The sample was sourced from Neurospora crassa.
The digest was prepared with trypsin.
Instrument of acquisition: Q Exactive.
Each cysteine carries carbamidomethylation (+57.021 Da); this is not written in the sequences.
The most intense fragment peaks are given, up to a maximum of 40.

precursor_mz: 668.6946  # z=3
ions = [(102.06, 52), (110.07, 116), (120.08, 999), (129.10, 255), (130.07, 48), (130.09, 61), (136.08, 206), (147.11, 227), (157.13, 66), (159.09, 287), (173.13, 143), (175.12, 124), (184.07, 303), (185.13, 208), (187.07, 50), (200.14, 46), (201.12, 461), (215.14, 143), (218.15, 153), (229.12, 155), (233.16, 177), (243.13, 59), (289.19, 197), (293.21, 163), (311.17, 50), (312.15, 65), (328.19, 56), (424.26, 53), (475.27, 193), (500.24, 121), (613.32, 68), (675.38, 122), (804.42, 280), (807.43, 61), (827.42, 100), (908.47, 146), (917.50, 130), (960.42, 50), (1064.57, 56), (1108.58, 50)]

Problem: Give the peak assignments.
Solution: 147.11 [y(1)]; 218.15 [y(2)]; 289.19 [y(3)]; 475.27 [y(4)]; 675.38 [y(6)]; 804.42 [y(7)]; 917.50 [y(8)]; 1064.57 [y(9)]; 185.13 [b(2)]; 500.24 [b(5)]; 613.32 [b(6)]; 827.42 [b(8)]; 129.10 [y(1)-H2O]; 130.09 [y(1)-NH3]; 200.14 [y(2)-H2O]; 201.12 [y(2)-NH3]; 157.13 [a(2)]; 187.07 [internal-DA]; 215.14 [internal-IE-CO]; 229.12 [internal-DL]; 243.13 [internal-IE]; 328.19 [internal-LVD]; 102.06 [imm. E]; 120.08 [imm. F]; 159.09 [imm. W]

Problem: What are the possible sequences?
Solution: LAEDALVDLFIESLWAAK
Conf.: 99%

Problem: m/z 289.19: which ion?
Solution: Assignment for m/z 289.19: y(3), i.e. the last 3 residues (AAK), charge 1+.

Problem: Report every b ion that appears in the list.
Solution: b2, b5, b6 and b8.

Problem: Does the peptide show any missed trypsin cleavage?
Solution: No.

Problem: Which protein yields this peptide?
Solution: General negative regulator of transcription subunit 1 (NCU04766, Q7S687), residues 425 to 442.